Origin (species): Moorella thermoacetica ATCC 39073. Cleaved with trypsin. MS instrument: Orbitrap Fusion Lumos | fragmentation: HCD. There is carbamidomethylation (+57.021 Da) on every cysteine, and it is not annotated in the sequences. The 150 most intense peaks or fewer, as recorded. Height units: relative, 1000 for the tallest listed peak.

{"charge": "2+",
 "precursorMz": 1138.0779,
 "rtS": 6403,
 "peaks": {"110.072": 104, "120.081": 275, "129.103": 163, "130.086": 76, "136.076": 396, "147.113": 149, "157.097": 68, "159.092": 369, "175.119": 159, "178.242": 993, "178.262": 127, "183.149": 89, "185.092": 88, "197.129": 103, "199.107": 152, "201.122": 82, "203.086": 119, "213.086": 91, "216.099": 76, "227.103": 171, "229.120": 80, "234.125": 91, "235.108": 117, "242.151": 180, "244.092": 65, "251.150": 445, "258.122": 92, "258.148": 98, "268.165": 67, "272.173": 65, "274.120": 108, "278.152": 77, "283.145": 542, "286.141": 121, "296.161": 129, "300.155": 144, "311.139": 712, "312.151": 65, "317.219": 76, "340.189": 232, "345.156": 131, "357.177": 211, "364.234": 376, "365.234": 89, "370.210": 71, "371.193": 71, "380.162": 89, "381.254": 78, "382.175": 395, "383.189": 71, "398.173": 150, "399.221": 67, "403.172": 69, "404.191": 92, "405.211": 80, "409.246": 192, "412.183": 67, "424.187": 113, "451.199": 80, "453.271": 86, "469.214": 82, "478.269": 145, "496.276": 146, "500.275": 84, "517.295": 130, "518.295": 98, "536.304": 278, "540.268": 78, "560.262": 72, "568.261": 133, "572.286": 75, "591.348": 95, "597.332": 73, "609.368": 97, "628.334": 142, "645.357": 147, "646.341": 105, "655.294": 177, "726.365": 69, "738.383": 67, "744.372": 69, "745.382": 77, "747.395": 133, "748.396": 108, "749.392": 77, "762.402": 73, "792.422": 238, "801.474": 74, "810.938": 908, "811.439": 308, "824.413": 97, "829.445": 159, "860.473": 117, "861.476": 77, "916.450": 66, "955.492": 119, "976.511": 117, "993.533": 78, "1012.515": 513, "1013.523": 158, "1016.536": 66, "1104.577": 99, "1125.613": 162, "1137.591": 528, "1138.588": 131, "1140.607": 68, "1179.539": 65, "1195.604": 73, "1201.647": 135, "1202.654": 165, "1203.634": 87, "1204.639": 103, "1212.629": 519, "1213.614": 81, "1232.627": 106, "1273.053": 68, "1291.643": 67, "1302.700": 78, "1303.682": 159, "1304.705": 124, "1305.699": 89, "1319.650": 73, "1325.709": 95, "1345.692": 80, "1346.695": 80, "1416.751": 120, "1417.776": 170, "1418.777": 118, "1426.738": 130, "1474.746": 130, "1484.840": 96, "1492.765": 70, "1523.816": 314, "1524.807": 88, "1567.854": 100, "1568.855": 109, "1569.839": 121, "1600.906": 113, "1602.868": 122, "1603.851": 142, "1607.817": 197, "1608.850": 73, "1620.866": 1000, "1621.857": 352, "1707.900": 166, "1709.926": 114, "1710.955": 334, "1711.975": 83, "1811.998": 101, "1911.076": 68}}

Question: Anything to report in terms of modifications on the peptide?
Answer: No, there is none to report.

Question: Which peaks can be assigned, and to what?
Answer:
147.11 y1+ +K
517.30 y4+ +QLE
645.36 y5+ +Q
792.42 y6+ +F
955.49 y7+ +Y
1012.52 y8+ +G
1125.61 y9+ +L
1212.63 y10+ +S
1325.71 y11+ +I
1426.74 y12+ +T
1523.82 y13+ +P
762.40 y13++
1620.87 y14+ +P
810.94 y14++
1707.90 y15+ +S
311.14 b2+ +FY
382.18 b3+ +A
568.26 b4+ +W
655.29 b5+ +S
129.10 y1-H2O+
130.09 y1-NH3+
258.15 y2-H2O+
500.28 y4-NH3+
628.33 y5-NH3+
1195.60 y10-NH3+
1602.87 y14-H2O+
1603.85 y14-NH3+
283.15 a2+
157.10 int(SP-CO)
185.09 int(SP)
199.11 int(PT)
201.12 int(IS)
235.11 int(YA)
242.15 int(QL)
258.12 int(AW)
274.12 int(WS)
278.15 int(PPT-H2O)
296.16 int(PPT)
345.16 int(AWS)
370.21 int(QQL)
371.19 int(QLE)
404.19 int(FQQ)
409.25 int(PPTI)
496.28 int(PPTIS)
120.08 imm(F)
136.08 imm(Y)
159.09 imm(W)
811.44 y14++ iso1
1013.52 y8+ iso1
1524.81 y13+ iso1
1621.86 y14+ iso1

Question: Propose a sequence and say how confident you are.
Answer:
1. FYAWSPPTISLGYFQQLEK, probability 99%

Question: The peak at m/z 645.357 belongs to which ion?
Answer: The ion y5+ accounts for m/z 645.357: the last 5 residues (QQLEK), charge 1+.